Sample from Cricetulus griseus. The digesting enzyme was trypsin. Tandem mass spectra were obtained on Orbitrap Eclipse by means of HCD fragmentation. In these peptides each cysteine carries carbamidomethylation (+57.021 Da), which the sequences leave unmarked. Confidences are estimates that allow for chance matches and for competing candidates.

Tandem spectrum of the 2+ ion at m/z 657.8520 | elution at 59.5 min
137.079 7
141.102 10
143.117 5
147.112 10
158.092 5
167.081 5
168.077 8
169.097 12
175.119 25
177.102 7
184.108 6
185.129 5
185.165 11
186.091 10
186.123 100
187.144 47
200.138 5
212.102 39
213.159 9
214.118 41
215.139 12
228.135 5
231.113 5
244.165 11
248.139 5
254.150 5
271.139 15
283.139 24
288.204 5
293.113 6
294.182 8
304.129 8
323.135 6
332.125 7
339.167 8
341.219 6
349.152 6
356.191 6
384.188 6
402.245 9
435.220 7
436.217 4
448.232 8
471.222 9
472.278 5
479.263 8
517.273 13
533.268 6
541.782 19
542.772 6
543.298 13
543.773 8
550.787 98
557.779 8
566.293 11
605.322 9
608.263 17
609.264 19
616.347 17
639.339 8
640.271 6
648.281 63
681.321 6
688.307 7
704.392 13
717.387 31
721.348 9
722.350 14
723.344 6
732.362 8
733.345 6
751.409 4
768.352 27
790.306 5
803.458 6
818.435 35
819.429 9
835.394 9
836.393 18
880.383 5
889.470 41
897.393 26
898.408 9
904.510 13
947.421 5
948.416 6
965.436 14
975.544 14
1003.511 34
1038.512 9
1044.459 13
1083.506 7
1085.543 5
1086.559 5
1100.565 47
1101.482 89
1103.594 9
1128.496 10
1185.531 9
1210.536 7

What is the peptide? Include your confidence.
* TLPNATTVDNIR (prob. 99%)

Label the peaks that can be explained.
550.787 y10(2+); 1100.565 y10; 187.144 a2; 889.470 y8; 818.435 y7; 1003.511 y9; 717.387 y6; 175.119 y1; 283.139 internal PNA; 541.782 y10-H2O(2+); 616.347 y5; 517.273 y4; 215.139 b2; 402.245 y3; 479.263 b5-H2O; 294.182 b3-H2O; 384.188 internal PNAT; 158.092 y1-NH3; 288.204 y2
Likely co-fragmented peptide: NVGFESDSGGAFK, charge 2, m/z 657.80; its peaks: 147.112 y1; 214.118 b2; 271.139 b3; 566.293 y6; 681.321 y7; 768.352 y8; 897.393 y9; 1044.459 y10; 1101.482 y11